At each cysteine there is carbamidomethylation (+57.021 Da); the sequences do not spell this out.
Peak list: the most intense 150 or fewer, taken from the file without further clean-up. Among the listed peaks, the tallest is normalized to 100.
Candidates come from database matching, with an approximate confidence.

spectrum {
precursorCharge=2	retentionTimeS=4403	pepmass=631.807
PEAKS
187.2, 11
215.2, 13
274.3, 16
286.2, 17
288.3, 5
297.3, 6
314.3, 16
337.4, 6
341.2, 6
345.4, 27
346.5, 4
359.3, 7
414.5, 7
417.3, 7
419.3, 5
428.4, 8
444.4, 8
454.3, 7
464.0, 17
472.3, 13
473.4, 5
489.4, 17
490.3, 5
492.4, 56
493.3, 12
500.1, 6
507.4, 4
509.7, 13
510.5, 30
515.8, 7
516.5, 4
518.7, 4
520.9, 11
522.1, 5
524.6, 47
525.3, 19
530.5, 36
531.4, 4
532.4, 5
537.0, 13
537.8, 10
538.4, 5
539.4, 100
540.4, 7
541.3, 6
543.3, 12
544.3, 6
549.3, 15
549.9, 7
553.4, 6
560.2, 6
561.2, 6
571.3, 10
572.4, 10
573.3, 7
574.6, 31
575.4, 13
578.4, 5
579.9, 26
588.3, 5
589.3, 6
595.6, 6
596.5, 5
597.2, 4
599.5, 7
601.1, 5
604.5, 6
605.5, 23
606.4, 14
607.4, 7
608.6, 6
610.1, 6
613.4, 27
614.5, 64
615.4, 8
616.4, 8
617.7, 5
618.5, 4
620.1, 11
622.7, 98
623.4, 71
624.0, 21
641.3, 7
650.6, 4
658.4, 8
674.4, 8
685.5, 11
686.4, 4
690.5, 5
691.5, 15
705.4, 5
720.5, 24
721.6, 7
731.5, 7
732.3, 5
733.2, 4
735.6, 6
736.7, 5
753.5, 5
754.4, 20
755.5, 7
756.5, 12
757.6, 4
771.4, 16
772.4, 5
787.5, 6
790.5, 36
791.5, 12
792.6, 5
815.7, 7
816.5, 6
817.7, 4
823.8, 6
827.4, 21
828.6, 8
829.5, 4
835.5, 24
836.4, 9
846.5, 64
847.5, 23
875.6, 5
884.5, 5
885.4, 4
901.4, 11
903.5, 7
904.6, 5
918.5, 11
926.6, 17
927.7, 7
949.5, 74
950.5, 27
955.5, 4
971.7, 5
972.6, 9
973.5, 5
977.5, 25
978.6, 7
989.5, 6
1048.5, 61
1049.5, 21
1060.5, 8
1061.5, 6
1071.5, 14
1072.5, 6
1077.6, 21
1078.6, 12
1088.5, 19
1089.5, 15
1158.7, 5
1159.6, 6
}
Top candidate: NAQNDDIFAVR
ID confidence: 99%
Mods: none
Calculated monoisotopic mass: 1261.6051 Da
Backbone bonds with an ion: 9 of 10
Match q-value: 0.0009
Measured neutral mass: 1261.599 Da
Fragment annotation: y2+ +VR at 274.3, y3+ +A at 345.4, y4+ +F at 492.4, y5+ +I at 605.5, y6+ +D at 720.5, y7+ +D at 835.5, y8+ +N at 949.5, y9+ +Q at 1077.6, y9++ at 539.4, b3+ +NAQ at 314.3, b4+ +N at 428.4, b5+ +D at 543.3, b6+ +D at 658.4, b7+ +I at 771.4, b8+ +F at 918.5, b9+ +A at 989.5, b10+ +V at 1088.5, y9-H2O++ at 530.5, b5-H2O+ at 525.3, b6-NH3+ at 641.3, b7-H2O+ at 753.5, b7-NH3+ at 754.4, b8-NH3+ at 901.4, b9-NH3+ at 972.6, b10-NH3+ at 1071.5, a3+ at 286.2, y9-NH3+ or a10+ at 1060.5, prec-H2O++ at 622.7, y4+ isotope at 493.3, y6+ isotope at 721.6, b7-NH3+ isotope at 755.5, b7+ isotope at 772.4, y7+ isotope at 836.4, y8+ isotope at 950.5, b9-NH3+ isotope at 973.5, b10-NH3+ isotope at 1072.5, y9+ isotope at 1078.6, b10+ isotope at 1089.5

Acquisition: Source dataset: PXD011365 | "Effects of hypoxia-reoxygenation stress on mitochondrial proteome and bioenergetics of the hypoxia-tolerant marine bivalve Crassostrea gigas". Organism(s): Magallana gigas. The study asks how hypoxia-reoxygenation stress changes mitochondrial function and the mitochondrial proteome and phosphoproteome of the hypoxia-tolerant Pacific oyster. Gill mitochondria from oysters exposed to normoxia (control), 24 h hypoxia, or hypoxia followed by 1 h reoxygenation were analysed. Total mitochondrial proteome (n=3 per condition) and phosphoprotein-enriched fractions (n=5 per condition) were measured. Sample details: material: gill mitochondria; extract: phosphoprotein-enriched mitochondrial proteins. Proteins were cut into peptides with trypsin. Fragmentation | CID. Low-resolution MS/MS; allow 0.5 m/z on fragment masses.